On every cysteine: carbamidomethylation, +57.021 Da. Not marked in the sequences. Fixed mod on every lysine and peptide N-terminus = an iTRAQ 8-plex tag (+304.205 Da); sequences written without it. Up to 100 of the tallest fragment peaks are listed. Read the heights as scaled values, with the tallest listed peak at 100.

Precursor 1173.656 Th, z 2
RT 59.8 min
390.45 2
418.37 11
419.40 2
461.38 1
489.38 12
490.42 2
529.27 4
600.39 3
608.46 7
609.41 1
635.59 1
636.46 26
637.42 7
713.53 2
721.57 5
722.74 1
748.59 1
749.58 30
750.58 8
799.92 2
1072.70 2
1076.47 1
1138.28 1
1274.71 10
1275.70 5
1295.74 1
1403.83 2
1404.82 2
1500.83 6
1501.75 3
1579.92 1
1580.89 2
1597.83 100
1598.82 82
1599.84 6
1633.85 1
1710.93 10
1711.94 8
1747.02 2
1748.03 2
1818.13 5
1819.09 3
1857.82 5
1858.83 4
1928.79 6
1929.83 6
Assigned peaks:
418.37 b1
419.40 b1 M+1
461.38 a2
489.38 b2
490.42 b2 M+1
529.27 y4
600.39 y5
608.46 a3
636.46 b3
637.42 b3 M+1
713.53 y6
721.57 a4
749.58 b4
750.58 b4 M+1
1072.70 b7
1274.71 y11
1275.70 y11 M+1
1403.83 y12
1404.82 y12 M+1
1500.83 y13
1501.75 y13 M+1
1579.92 y14-18
1580.89 y14-17
1597.83 y14
1598.82 y14 M+1
1710.93 y15
1711.94 y15 M+1
1747.02 b13
1748.03 b13 M+1
1818.13 b14
1819.09 b14 M+1
Suggested sequence: LAFLPPEPTYTVLAPEQR (firm)
Modifications: only the fixed ones
Formula: C103[13C]7H172N25[15N]O30
Intensity explained: 90%
Protein match: Alpha/beta hydrolase domain-containing protein 17C (Abhd17c, B5DFK7)
Protein positions: 33-50
Precursor neutral mass: 2345.297 Da

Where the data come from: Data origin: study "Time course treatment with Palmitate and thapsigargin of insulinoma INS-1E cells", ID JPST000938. The sample is from Rattus rattus. The sample: material: INS-1E insulinoma cells; strain: INS-1E. The proteins were cleaved with trypsin. The fragmentation method was CID, and the measurements were made on LTQ Orbitrap Velos. Fragment tolerance: 0.5 m/z.